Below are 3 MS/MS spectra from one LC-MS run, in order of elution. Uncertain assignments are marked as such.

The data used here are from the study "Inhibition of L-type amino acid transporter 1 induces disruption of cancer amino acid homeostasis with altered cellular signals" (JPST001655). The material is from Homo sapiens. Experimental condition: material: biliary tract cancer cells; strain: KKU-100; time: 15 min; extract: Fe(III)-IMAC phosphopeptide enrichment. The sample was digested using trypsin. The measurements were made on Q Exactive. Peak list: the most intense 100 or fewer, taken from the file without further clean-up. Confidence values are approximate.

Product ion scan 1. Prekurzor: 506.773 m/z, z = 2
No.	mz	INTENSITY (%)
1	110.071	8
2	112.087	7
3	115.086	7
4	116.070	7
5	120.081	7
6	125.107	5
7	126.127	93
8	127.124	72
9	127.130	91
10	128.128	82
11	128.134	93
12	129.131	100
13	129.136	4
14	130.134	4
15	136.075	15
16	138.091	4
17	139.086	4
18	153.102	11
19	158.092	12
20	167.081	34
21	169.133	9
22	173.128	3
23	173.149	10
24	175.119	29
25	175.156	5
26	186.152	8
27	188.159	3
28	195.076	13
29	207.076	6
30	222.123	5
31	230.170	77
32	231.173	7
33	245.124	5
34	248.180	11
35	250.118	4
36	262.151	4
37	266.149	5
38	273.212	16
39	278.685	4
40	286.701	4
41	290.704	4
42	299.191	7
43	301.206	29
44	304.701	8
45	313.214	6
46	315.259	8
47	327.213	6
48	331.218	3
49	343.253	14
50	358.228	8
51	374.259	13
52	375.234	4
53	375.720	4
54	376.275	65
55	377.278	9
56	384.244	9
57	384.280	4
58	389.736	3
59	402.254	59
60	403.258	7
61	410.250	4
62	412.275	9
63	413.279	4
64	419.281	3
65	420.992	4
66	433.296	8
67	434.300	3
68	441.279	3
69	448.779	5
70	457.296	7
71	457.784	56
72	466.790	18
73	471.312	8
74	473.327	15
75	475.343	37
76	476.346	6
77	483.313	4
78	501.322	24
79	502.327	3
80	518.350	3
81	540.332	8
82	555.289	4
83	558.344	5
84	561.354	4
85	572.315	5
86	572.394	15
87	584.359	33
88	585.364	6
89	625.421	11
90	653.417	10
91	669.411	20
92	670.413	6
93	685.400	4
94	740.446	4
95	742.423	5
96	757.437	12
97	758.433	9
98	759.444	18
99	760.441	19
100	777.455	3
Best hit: (tmt)-T(ph)VAGLSR - about even / (tmt)-TVAGLS(ph)R - less likely
The peaks do not settle the modification site.
Peaks accounted for, taking the likeliest candidate: imm(R-NH3) (112.087), reporter ion (126.127), reporter ion (127.124), reporter ion (127.130), reporter ion (128.128), reporter ion (128.134), reporter ion (129.131), reporter ion (129.136), reporter ion (130.134), y1-NH3 (158.092), y1 (175.119), cleaved tag (230.170), cleaved tag+i (231.173), y2-NH3 (245.124), y2 (262.151), y3 (375.234), b2-H3PO4 (412.275), b2-H3PO4+i (413.279), precursor-H3PO4^2 (457.784), b3-H3PO4 (483.313), b4-H3PO4 (540.332), y6-H2O (584.359), y6-H2O+i (585.364), b5-H3PO4 (653.417), b6-H3PO4 (740.446)

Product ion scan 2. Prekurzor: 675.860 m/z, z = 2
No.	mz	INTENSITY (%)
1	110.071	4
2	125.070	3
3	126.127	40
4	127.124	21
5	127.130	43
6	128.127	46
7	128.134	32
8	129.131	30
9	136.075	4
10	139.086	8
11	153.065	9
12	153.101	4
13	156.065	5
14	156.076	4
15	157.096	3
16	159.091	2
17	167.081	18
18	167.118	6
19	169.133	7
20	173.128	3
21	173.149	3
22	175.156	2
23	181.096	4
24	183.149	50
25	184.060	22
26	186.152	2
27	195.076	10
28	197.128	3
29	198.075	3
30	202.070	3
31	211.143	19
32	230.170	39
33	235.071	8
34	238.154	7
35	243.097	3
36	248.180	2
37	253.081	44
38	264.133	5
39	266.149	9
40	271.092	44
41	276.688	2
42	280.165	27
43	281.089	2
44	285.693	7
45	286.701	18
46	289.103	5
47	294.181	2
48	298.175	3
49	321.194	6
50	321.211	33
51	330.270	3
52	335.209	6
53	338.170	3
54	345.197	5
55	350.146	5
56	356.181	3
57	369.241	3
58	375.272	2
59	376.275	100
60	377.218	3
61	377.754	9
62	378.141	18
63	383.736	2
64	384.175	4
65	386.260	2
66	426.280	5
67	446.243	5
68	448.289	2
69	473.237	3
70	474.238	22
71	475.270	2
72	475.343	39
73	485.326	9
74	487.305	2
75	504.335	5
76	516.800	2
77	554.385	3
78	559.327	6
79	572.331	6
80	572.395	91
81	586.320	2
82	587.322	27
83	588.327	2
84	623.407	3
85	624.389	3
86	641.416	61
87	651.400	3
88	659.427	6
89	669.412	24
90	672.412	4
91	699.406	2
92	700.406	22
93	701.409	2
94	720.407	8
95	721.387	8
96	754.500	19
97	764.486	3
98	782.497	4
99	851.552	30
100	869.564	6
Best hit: none found

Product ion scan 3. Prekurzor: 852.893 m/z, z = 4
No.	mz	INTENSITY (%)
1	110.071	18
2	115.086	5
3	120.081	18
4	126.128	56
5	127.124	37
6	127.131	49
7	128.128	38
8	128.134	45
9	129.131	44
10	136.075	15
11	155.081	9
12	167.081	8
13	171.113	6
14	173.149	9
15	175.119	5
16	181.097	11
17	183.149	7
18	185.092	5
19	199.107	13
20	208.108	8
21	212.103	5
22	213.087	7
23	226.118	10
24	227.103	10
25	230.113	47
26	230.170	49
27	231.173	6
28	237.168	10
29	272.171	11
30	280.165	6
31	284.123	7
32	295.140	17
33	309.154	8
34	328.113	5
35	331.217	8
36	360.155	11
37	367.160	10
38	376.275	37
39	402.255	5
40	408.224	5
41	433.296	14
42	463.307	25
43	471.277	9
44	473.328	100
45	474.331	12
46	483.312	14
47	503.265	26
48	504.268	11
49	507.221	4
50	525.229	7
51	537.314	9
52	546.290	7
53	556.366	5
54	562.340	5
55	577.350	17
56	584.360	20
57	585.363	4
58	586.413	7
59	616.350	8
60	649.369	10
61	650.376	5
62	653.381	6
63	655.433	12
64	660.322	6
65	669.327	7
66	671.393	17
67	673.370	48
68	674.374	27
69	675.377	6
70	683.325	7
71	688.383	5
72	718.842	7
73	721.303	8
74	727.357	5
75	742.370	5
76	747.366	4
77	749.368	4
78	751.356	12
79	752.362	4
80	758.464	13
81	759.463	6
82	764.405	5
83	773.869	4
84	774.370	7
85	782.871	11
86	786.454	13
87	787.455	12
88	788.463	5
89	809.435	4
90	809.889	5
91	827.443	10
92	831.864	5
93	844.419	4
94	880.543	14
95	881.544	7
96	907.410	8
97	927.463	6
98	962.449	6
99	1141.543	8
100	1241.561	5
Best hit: not identified